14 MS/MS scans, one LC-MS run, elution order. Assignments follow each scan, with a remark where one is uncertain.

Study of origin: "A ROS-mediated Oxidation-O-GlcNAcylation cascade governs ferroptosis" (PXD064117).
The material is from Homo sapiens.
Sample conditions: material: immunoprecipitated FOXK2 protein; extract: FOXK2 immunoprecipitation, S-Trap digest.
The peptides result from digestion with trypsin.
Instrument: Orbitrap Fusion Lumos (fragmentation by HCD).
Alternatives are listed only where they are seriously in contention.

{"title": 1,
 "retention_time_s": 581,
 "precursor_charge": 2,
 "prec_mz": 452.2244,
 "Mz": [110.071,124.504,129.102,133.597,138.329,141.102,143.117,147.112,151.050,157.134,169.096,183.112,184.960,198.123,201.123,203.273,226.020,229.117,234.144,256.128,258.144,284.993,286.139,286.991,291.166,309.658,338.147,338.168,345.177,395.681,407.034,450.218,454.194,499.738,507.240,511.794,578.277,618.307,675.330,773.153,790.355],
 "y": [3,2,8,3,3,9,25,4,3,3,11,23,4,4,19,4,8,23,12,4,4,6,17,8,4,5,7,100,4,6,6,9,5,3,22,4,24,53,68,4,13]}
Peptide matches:
  IDPASE[Carbamidomethyl]SK	low, 55%
Fragment ions:
| m/z | ion |
|---|---|
| 147.112 | y1 |
| 234.144 | y2 |
| 507.240 | y4 |
| 578.277 | y5 |
| 675.330 | y6 |
| 338.168 | y6++ |
| 790.355 | y7 |
| 395.681 | y7++ |
| 229.117 | b2 |
| 129.102 | y1-H2O |
| 201.123 | a2 |
| 141.102 | internal PA-CO |
| 169.096 | internal PA |
| 256.128 | internal PAS |

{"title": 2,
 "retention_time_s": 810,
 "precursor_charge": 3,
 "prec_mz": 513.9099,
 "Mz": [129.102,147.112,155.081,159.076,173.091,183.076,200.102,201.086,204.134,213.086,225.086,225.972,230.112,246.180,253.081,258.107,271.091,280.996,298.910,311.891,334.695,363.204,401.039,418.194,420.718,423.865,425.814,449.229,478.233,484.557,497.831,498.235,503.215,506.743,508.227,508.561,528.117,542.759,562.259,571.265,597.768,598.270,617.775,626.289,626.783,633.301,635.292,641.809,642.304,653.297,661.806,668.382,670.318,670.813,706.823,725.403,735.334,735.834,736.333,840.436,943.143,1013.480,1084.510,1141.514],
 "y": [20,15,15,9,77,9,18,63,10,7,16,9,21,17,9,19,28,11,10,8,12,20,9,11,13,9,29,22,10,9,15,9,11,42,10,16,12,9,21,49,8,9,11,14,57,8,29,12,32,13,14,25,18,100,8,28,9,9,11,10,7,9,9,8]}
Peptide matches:
  AEAQENGDH[Carbamidomethyl]REVK	very low, 35%
  AEAQENGDHRE[Carbamidomethyl]VK	very low, 25%
  AEAQENGD[Carbamidomethyl]HREVK	very low, 15%
Fragment ions under the best match:
| m/z | ion |
|---|---|
| 147.112 | y1 |
| 246.180 | y2 |
| 725.403 | y5 |
| 363.204 | y5++ |
| 840.436 | y6 |
| 420.718 | y6++ |
| 449.229 | y7++ |
| 670.318 | y11++ |
| 201.086 | b2 |
| 129.102 | y1-H2O |
| 562.259 | y9-NH3++ |
| 626.289 | y10-NH3++ |
| 661.806 | y11-NH3++ |
| 183.076 | b2-H2O |
| 173.091 | a2 |
| 508.227 | parent-NH3+++ |
| 508.561 | parent-NH3+++ M+1 |

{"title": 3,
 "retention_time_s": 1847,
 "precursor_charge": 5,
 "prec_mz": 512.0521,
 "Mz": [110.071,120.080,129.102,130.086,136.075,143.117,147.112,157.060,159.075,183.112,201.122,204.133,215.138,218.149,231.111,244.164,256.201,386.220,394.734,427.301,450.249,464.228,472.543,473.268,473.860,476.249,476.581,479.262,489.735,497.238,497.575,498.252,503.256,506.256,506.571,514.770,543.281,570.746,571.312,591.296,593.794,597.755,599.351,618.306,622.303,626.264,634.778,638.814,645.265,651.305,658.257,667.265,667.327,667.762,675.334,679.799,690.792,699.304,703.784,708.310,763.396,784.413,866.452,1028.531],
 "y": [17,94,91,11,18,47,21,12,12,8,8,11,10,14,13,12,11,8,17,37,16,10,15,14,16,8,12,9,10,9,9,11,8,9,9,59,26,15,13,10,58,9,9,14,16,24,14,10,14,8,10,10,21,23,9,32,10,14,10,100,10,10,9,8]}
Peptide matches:
  KKDQVTAQEIFQDNH[Carbamidomethyl]EDGPTAK	very low, 25%
  KKDQVTAQEIFQD[Carbamidomethyl]NHEDGPTAK	very low, 20%
  KKDQVTAQEIFQDNHED[Carbamidomethyl]GPTAK	very low, 15%
  KKDQVTAQEIFQDNHE[Carbamidomethyl]DGPTAK	very low, 15%
Fragment ions under the best match:
| m/z | ion |
|---|---|
| 147.112 | y1 |
| 218.149 | y2 |
| 473.268 | y5 |
| 570.746 | y10++ |
| 634.778 | y11++ |
| 708.310 | y12++ |
| 472.543 | y12+++ |
| 129.102 | b2++ |
| 599.351 | b5 |
| 386.220 | b7++ |
| 450.249 | b8++ |
| 1028.531 | b9 |
| 514.770 | b9++ |
| 571.312 | b10++ |
| 130.086 | y1-NH3 |
| 201.122 | y2-NH3 |
| 626.264 | y11-NH3++ |
| 699.304 | y12-H2O++ |
| 506.256 | b9-NH3++ |
| 110.071 | imm H |
| 120.080 | imm F |

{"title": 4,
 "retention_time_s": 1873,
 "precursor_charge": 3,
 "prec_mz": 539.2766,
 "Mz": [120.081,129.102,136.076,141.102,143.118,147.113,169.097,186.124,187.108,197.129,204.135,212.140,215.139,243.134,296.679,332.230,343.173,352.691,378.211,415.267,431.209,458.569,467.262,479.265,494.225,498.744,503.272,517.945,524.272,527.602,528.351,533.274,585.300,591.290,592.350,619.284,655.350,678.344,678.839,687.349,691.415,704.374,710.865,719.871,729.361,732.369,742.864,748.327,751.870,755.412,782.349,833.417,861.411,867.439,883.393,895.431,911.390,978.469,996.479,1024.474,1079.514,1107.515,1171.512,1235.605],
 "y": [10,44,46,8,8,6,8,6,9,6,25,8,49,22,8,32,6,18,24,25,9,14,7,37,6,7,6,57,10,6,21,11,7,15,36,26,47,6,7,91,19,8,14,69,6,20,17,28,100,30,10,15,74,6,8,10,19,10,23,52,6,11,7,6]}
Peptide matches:
  LEGREFEYLM[Oxidation]KK[Carbamidomethyl]	low, 50%
  LEGREFEYLM[Oxidation]K[Carbamidomethyl]K	very low, 25%
Fragment ions under the best match:
| m/z | ion |
|---|---|
| 204.135 | y1 |
| 332.230 | y2 |
| 479.265 | y3 |
| 592.350 | y4 |
| 296.679 | y4++ |
| 755.412 | y5 |
| 378.211 | y5++ |
| 687.349 | y10++ |
| 458.569 | y10+++ |
| 751.870 | y11++ |
| 243.134 | b2 |
| 585.300 | b5 |
| 732.369 | b6 |
| 861.411 | b7 |
| 431.209 | b7++ |
| 1024.474 | b8 |
| 186.124 | y1-H2O |
| 187.108 | y1-NH3 |
| 415.267 | y3-CH4SO |
| 528.351 | y4-CH4SO |
| 691.415 | y5-CH4SO |
| 655.350 | y10-CH4SO++ |
| 678.344 | y10-H2O++ |
| 678.839 | y10-NH3++ |
| 719.871 | y11-CH4SO++ |
| 742.864 | y11-H2O++ |
| 215.139 | a2 |
| 704.374 | a6 |
| 833.417 | a7 |
| 996.479 | a8 |
| 517.945 | parent-CH4SO+++ |
| 533.274 | parent-H2O+++ |
| 343.173 | internal EGR |
| 120.081 | imm F |
| 136.076 | imm Y |

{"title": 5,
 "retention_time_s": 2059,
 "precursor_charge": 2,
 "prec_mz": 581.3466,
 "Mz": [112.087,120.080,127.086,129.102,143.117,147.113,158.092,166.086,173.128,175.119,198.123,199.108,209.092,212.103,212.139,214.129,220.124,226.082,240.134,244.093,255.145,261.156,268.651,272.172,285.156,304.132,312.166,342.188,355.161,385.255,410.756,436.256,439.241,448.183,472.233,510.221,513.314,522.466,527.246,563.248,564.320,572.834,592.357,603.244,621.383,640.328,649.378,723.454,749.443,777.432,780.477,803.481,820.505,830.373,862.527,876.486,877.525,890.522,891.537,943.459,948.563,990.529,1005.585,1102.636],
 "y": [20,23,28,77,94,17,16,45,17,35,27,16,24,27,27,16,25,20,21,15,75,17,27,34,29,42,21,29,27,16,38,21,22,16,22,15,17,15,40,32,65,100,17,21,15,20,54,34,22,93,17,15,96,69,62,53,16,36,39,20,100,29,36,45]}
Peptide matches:
  [Carbamidomethyl]-RGAPPLQLPR	medium, 75%
Fragment ions:
| m/z | ion |
|---|---|
| 175.119 | y1 |
| 272.172 | y2 |
| 385.255 | y3 |
| 513.314 | y4 |
| 723.454 | y6 |
| 820.505 | y7 |
| 410.756 | y7++ |
| 891.537 | y8 |
| 948.563 | y9 |
| 214.129 | b1 |
| 342.188 | b3 |
| 439.241 | b4 |
| 268.651 | b5++ |
| 649.378 | b6 |
| 777.432 | b7 |
| 890.522 | b8 |
| 158.092 | y1-NH3 |
| 255.145 | y2-NH3 |
| 803.481 | y7-NH3 |
| 621.383 | a6 |
| 749.443 | a7 |
| 862.527 | a8 |
| 572.834 | parent-NH3++ |
| 436.256 | internal PPLQ |
| 112.087 | imm R-NH3 |

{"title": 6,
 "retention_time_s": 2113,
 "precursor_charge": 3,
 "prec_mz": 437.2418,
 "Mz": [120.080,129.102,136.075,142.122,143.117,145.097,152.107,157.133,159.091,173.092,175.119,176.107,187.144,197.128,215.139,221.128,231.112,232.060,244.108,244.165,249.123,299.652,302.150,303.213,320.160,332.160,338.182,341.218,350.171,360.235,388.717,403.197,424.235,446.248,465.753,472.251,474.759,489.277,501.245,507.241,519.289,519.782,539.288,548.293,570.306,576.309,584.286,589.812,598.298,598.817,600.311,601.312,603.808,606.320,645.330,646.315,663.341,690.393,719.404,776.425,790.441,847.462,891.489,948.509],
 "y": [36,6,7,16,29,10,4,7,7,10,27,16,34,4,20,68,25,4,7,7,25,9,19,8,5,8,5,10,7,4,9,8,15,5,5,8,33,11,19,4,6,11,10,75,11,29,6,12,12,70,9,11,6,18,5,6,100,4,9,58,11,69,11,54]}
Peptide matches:
  ITFTALSSE[Carbamidomethyl]KR	low, 60%
  ITFTALSSEK[Carbamidomethyl]R	very low, 15%
Fragment ions under the best match:
| m/z | ion |
|---|---|
| 175.119 | y1 |
| 303.213 | y2 |
| 489.277 | y3 |
| 576.309 | y4 |
| 663.341 | y5 |
| 776.425 | y6 |
| 388.717 | y6++ |
| 847.462 | y7 |
| 424.235 | y7++ |
| 948.509 | y8 |
| 474.759 | y8++ |
| 548.293 | y9++ |
| 598.817 | y10++ |
| 215.139 | b2 |
| 472.251 | y3-NH3 |
| 645.330 | y5-H2O |
| 646.315 | y5-NH3 |
| 465.753 | y8-H2O++ |
| 539.288 | y9-H2O++ |
| 589.812 | y10-H2O++ |
| 197.128 | b2-H2O |
| 187.144 | a2 |
| 145.097 | internal TA-CO |
| 173.092 | internal TA |
| 221.128 | internal TF-CO |
| 231.112 | internal TF-H2O |
| 249.123 | internal TF |
| 302.150 | internal FTA-H2O |
| 320.160 | internal FTA |
| 332.160 | internal TFT-H2O |
| 350.171 | internal TFT |
| 120.080 | imm F |

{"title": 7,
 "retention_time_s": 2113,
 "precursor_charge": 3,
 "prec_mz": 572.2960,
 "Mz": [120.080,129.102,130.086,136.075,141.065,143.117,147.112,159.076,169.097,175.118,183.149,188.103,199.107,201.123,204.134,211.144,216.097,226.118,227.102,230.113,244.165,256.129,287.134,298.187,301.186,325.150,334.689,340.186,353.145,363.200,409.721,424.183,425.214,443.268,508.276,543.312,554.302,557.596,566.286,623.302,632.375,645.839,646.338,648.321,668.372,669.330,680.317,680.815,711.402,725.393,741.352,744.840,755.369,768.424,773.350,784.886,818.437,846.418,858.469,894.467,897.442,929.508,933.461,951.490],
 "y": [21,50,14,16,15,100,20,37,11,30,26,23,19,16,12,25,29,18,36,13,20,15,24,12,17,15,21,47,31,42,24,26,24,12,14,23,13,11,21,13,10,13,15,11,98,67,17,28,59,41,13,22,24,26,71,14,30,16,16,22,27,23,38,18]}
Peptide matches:
  [Formyl]-LRQQDLDGELRSEK	medium, 75%
Fragment ions:
| m/z | ion |
|---|---|
| 147.112 | y1 |
| 632.375 | y5 |
| 818.437 | y7 |
| 409.721 | y7++ |
| 933.461 | y8 |
| 298.187 | b2 |
| 554.302 | b4 |
| 669.330 | b5 |
| 897.442 | b7 |
| 784.886 | b13++ |
| 129.102 | y1-H2O |
| 130.086 | y1-NH3 |
| 566.286 | parent-H2O+++ |

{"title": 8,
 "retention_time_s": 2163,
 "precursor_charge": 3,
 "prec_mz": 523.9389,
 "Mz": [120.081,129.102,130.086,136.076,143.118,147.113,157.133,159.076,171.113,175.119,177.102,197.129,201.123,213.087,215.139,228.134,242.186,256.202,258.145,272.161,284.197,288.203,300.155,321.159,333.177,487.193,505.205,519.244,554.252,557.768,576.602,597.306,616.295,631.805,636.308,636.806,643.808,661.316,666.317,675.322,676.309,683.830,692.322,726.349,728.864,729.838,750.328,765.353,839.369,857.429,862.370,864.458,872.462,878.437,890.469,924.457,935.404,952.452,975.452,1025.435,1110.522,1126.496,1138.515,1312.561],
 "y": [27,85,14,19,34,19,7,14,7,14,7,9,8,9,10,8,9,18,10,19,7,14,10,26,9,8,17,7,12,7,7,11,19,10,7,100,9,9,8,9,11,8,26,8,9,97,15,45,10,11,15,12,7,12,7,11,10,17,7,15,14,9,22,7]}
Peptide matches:
  IGLATAGEPYH[Carbamidomethyl]DIR	low, 40%
  IGLATAGEPYHD[Carbamidomethyl]IR	very low, 30%
Fragment ions under the best match:
| m/z | ion |
|---|---|
| 175.119 | y1 |
| 288.203 | y2 |
| 597.306 | y4 |
| 857.429 | y6 |
| 557.768 | y9++ |
| 643.808 | y11++ |
| 728.864 | y13++ |
| 171.113 | b2 |
| 284.197 | b3 |
| 143.118 | a2 |
| 256.202 | a3 |
| 136.076 | imm Y |

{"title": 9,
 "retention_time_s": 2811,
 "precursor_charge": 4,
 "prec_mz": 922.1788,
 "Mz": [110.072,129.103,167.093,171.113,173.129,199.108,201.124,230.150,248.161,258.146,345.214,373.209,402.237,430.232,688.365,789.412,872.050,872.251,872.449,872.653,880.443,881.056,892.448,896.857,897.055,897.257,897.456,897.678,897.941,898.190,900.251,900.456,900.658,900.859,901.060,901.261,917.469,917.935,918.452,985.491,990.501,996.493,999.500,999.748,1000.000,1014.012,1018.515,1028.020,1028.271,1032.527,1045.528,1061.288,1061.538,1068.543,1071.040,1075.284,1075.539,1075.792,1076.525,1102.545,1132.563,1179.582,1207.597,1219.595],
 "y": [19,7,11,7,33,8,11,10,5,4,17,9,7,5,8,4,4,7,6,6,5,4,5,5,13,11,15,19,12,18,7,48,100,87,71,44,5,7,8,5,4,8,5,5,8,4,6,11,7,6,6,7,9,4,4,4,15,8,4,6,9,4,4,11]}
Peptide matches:
  TPLGPLS[Phospho]SRSAPAS[Phospho]PN[Deamidated]HAGVLSAHSSGAQTPESLSR	medium, 80%
Fragment ions:
| m/z | ion |
|---|---|
| 688.365 | y6 |
| 789.412 | y7 |
| 917.469 | y8 |
| 1045.528 | y10 |
| 1132.563 | y11 |
| 1219.595 | y12 |
| 892.448 | y18++ |
| 996.493 | y20++ |
| 1102.545 | y22++ |
| 872.653 | y34++++ |
| 199.108 | b2 |
| 1076.525 | b10 |
| 881.056 | b26+++ |
| 171.113 | a2 |
| 897.678 | parent-H3PO4++++ |
| 917.935 | parent-NH3++++ |
| 110.072 | imm H |

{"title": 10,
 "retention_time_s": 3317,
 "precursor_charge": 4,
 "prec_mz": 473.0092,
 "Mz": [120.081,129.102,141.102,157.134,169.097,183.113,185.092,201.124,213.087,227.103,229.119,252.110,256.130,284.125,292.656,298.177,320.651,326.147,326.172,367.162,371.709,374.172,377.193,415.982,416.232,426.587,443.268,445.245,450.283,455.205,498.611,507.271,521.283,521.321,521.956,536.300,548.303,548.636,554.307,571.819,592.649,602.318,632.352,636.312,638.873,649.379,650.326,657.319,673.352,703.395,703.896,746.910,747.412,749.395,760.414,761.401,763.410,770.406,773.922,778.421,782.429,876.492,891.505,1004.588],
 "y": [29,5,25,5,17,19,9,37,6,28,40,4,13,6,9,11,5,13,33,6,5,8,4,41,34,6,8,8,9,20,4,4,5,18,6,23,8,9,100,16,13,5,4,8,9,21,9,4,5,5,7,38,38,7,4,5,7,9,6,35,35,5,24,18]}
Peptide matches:
  IDPASESK[Carbamidomethyl]LIEQAFRK	low, 60%
  IDPASE[Carbamidomethyl]SKLIEQAFRK	very low, 15%
Fragment ions under the best match:
| m/z | ion |
|---|---|
| 450.283 | y3 |
| 521.321 | y4 |
| 649.379 | y5 |
| 778.421 | y6 |
| 891.505 | y7 |
| 1004.588 | y8 |
| 638.873 | y10++ |
| 703.395 | y11++ |
| 746.910 | y12++ |
| 782.429 | y13++ |
| 521.956 | y13+++ |
| 554.307 | y14+++ |
| 415.982 | y14++++ |
| 592.649 | y15+++ |
| 229.119 | b2 |
| 326.172 | b3 |
| 129.102 | y1-H2O |
| 632.352 | y5-NH3 |
| 760.414 | y6-H2O |
| 761.401 | y6-NH3 |
| 773.922 | y13-NH3++ |
| 201.124 | a2 |
| 298.177 | a3 |
| 141.102 | internal PA-CO |
| 169.097 | internal PA |
| 185.092 | internal DP-CO |
| 213.087 | internal DP |
| 256.130 | internal PAS |
| 284.125 | internal DPA |
| 657.319 | internal PASESK[Carbamidomethyl] |
| 120.081 | imm F |
| 416.232 | y14++++ M+1 |
| 703.896 | y11++ M+1 |
| 747.412 | y12++ M+1 |

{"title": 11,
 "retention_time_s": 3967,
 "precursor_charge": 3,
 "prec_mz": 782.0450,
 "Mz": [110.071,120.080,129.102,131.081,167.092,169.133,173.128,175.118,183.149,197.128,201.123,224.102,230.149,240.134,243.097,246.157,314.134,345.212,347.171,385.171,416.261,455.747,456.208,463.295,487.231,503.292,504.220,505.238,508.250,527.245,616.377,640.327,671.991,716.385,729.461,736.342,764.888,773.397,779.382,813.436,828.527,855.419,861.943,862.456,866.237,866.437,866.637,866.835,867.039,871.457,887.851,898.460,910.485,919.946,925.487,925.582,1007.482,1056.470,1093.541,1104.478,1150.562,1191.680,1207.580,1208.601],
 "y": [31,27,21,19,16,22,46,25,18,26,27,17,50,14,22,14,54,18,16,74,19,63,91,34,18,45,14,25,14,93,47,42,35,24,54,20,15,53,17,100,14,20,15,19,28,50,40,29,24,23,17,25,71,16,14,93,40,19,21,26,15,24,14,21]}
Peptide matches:
  FAQSAPGS[Phospho]PLS[Phospho]SQPVLITVQR as its M+1 isotope	low, 40%
  FAQSAPGS[Phospho]PLSS[Phospho]QPVLITVQR as its M+1 isotope	very low, 30%
  FAQSAPGSPLS[Phospho]S[Phospho]QPVLITVQR as its M+1 isotope	very low, 15%
Protein's organism: Homo sapiens
Fragment ions under the best match:
| m/z | ion |
|---|---|
| 175.118 | y1 |
| 503.292 | y4 |
| 616.377 | y5 |
| 729.461 | y6 |
| 828.527 | y7 |
| 925.582 | y8 |
| 463.295 | y8++ |
| 919.946 | y16++ |
| 347.171 | b3 |
| 505.238 | b5 |
| 487.231 | b5-H2O |
| 120.080 | imm F |

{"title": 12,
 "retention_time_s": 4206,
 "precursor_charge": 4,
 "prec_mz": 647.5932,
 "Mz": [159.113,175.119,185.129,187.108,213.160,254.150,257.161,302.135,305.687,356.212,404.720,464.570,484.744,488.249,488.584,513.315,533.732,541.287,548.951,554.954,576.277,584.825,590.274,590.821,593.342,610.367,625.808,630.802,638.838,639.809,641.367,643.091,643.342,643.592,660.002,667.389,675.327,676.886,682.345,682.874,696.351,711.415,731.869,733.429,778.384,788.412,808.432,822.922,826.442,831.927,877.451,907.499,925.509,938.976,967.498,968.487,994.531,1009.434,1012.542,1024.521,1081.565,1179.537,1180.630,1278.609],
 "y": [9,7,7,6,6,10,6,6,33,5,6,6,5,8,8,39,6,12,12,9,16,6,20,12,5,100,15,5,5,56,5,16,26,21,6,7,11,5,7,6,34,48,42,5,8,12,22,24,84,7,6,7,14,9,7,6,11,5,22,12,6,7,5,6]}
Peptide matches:
  RIKT[Phospho]EDGEGIVIALSVDTPPAAVR	fairly high, 90%
Molecular formula: C109H188N31O39P
Cleavages seen: 13 of 23
Protein's organism: Homo sapiens
Fragment ions:
| m/z | ion |
|---|---|
| 175.119 | y1 |
| 513.315 | y5 |
| 257.161 | y5++ |
| 610.367 | y6 |
| 305.687 | y6++ |
| 711.415 | y7 |
| 356.212 | y7++ |
| 826.442 | y8 |
| 925.509 | y9 |
| 1012.542 | y10 |
| 1009.434 | b8 |
| 533.732 | b9++ |
| 1179.537 | b10 |
| 590.274 | b10++ |
| 1278.609 | b11 |
| 639.809 | b11++ |
| 696.351 | b12++ |
| 464.570 | b12+++ |
| 731.869 | b13++ |
| 488.249 | b13+++ |
| 788.412 | b14++ |
| 831.927 | b15++ |
| 554.954 | b15+++ |
| 938.976 | b17++ |
| 660.002 | b18+++ |
| 593.342 | y6-NH3 |
| 808.432 | y8-H2O |
| 404.720 | y8-H2O++ |
| 907.499 | y9-H2O |
| 994.531 | y10-H2O |
| 968.487 | b9-H3PO4 |
| 484.744 | b9-H3PO4++ |
| 1081.565 | b10-H3PO4 |
| 541.287 | b10-H3PO4++ |
| 1180.630 | b11-H3PO4 |
| 590.821 | b11-H3PO4++ |
| 630.802 | b11-H2O++ |
| 822.922 | b15-H2O++ |
| 643.091 | parent-H2O++++ |
| 643.342 | parent-NH3++++ |
| 159.113 | internal SV-CO |
| 185.129 | internal IA |
| 187.108 | internal SV |
| 213.160 | internal IV |
| 302.135 | internal SVD |
| 488.584 | b13+++ M+1 |
| 643.592 | parent-NH3++++ M+1 |

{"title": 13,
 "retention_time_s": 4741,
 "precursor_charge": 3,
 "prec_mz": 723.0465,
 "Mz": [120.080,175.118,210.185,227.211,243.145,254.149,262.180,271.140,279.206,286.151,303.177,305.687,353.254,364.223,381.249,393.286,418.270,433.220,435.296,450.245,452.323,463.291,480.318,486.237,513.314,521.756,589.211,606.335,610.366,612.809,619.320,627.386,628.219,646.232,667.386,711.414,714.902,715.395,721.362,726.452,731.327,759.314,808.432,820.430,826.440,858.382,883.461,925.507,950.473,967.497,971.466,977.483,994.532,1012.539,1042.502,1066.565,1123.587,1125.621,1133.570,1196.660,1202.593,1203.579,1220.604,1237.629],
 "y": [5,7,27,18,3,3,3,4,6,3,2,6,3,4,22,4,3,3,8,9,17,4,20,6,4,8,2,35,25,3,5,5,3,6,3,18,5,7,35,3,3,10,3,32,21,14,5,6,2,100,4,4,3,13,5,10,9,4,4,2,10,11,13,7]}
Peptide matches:
  TED[Carbamidomethyl]GEGIVIALSVDTPPAAVR	very low, 20%
  [Carbamidomethyl]-TEDGEGIVIALSVDTPPAAVR	very low, 20%
  TE[Carbamidomethyl]DGEGIVIALSVDTPPAAVR	very low, 20%
  TEDGE[Carbamidomethyl]GIVIALSVDTPPAAVR	very low, 15%
Fragment ions under the best match:
| m/z | ion |
|---|---|
| 175.118 | y1 |
| 513.314 | y5 |
| 610.366 | y6 |
| 305.687 | y6++ |
| 711.414 | y7 |
| 826.440 | y8 |
| 925.507 | y9 |
| 1012.539 | y10 |
| 1125.621 | y11 |
| 1196.660 | y12 |
| 589.211 | b5 |
| 646.232 | b6 |
| 759.314 | b7 |
| 858.382 | b8 |
| 971.466 | b9 |
| 1042.502 | b10 |
| 808.432 | y8-H2O |
| 994.532 | y10-H2O |
| 628.219 | b6-H2O |

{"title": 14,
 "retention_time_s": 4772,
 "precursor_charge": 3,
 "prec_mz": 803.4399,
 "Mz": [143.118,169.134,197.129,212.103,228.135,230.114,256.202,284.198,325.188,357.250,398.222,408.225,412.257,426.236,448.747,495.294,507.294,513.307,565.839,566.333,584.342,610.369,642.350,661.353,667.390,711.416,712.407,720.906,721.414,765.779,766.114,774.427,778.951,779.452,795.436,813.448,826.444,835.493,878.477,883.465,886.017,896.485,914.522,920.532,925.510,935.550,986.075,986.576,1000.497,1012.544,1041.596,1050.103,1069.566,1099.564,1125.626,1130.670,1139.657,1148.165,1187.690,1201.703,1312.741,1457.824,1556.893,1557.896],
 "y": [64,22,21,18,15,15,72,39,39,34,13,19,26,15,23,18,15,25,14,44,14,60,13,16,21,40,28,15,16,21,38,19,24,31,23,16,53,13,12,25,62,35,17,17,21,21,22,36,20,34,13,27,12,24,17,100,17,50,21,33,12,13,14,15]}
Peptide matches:
  IKTED[Carbamidomethyl]GEGIVIALSVDTPPAAVR	very low, 10%
  IKTEDGE[Carbamidomethyl]GIVIALSVDTPPAAVR	very low, 10%
  IKTE[Carbamidomethyl]DGEGIVIALSVDTPPAAVR	very low, 10%
Fragment ions under the best match:
| m/z | ion |
|---|---|
| 610.369 | y6 |
| 711.416 | y7 |
| 826.444 | y8 |
| 925.510 | y9 |
| 1012.544 | y10 |
| 1125.626 | y11 |
| 1000.497 | b9 |
| 1099.564 | b10 |
| 642.350 | b12++ |